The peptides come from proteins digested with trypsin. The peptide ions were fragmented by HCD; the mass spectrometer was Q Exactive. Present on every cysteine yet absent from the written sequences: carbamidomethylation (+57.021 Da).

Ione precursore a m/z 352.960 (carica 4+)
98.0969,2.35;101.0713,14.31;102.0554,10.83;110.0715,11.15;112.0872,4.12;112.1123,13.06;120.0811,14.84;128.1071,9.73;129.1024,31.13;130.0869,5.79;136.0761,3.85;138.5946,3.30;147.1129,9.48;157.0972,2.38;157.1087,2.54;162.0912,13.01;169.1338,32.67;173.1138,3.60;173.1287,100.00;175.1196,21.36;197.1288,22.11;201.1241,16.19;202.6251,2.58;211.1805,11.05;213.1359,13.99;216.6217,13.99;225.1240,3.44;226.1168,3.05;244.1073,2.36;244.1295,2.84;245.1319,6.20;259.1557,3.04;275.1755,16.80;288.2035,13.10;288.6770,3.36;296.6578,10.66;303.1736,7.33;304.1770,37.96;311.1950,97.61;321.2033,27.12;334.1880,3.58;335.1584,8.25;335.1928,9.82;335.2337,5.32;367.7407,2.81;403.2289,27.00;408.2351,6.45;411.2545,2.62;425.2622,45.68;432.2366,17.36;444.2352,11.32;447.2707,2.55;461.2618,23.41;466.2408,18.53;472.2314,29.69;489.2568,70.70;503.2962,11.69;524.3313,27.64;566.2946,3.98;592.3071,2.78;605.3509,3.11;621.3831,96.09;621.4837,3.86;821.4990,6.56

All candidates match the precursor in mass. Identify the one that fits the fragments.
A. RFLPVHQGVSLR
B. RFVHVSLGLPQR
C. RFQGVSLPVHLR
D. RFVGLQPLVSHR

C, namely RFQGVSLPVHLR. Matched b and y ions: 3 for A, 3 for B, 15 for C and 2 for D.

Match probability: 99%
Assignments: int SL-CO 173.1287; y5++ 311.1950; y5+ 621.3831; b4+ 489.2568; y3+ 425.2622; b2+ 304.1770; int PV-CO 169.1338; int GV-CO 129.1024; b4-NH3+ 472.2314; y4+ 524.3313; a4+ 461.2618; int PV 197.1288; y1+ 175.1196; b3+ 432.2366; int SL 201.1241; F immonium 120.0811; Q immonium 101.0713; y3++ 213.1359; b3++ 216.6217; y2+ 288.2035; H immonium 110.0715; y7+ 821.4990; y3-NH3+ 408.2351; b4++ 245.1319; R-NH3 immonium 112.0872; int PVH 334.1880; int GVS-H2O 226.1168; int GVS 244.1295; y6++ 367.7407; y7++ 411.2545; int LPVH 447.2707; y1-H2O+ 157.1087; int GV 157.0972